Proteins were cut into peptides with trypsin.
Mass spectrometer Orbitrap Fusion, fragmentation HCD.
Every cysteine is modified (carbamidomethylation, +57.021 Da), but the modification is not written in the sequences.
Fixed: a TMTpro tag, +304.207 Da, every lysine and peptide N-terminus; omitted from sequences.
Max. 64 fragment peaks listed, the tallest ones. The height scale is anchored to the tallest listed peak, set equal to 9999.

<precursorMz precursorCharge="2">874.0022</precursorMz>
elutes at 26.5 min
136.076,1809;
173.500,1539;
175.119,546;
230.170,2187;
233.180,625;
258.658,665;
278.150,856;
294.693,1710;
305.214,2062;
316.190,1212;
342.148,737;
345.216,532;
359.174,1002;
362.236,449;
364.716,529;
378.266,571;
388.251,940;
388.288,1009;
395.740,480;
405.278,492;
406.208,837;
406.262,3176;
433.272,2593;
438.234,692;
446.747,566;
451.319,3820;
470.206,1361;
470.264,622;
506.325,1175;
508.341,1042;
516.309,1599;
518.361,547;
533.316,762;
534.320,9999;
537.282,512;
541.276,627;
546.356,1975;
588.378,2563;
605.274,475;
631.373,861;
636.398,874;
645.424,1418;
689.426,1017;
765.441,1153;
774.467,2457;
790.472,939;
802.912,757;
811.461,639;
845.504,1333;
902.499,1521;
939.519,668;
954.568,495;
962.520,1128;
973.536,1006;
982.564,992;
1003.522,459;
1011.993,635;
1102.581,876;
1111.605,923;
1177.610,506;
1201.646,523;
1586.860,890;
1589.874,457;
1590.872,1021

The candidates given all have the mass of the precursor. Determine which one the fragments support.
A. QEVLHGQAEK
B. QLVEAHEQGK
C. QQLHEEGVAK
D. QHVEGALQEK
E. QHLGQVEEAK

Option B: QLVEAHEQGK.

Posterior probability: 99%
Assigned peaks: 305.21 [intact tag], 405.28 [a1], 433.27 [b1], 451.32 [y1], 508.34 [y2], 518.36 [a2], 546.36 [b2], 636.40 [y3], 645.42 [b3], 765.44 [y4], 774.47 [b4], 845.50 [b5], 902.50 [y5], 954.57 [a6], 973.54 [y6], 982.56 [b6], 1102.58 [y7], 1111.61 [b7], 1201.65 [y8]
Apparently also in the isolation window: TQPPM[Oxidation]QYYNSQGDTTHK [z=3] - 534.32 [b2], 588.38 [y2], 631.37 [b3], 689.43 [y3], 790.47 [y4], 962.52 [y6], 1003.52 [b6], 1177.61 [y8]